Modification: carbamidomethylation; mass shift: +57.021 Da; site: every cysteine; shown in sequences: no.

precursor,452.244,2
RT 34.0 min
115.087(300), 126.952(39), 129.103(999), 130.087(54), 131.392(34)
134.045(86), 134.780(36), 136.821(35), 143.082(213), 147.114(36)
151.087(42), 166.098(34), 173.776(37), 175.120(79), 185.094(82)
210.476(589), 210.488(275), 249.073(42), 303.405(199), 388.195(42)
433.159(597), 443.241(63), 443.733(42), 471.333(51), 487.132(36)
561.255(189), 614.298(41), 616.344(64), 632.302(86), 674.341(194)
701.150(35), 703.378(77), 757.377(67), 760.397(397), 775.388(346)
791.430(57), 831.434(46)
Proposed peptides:
#1 KTLKPSDD, 0.99
Modifications: none
Chemical formula: C38H66N10O15
Theoretical neutral mass: 902.4709 Da
Explained intensity: 30%
Bond coverage: 6 of 7
Protein match: LYR motif-containing protein 4 homolog (bcn92, O46098)
Residues: 85-92
Taxon: Drosophila melanogaster
Precursor neutral mass: 902.473 Da
Order taken from the database: P5-S6
Fragment matches: y1 134.045, y2 249.073, y7++ 388.195, y4 433.159, prec-H2O++ 443.241, prec-NH3++ 443.733, b4 471.333, y5 561.255, y6 674.341, y7-H2O 757.377, y7 775.388

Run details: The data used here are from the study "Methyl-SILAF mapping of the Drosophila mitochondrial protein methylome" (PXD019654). organism=Drosophila melanogaster. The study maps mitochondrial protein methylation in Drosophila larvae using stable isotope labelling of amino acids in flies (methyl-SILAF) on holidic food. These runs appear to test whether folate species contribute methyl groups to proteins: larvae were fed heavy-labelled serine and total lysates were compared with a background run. Proteolytic enzyme: trypsin. Acquired with HCD fragmentation.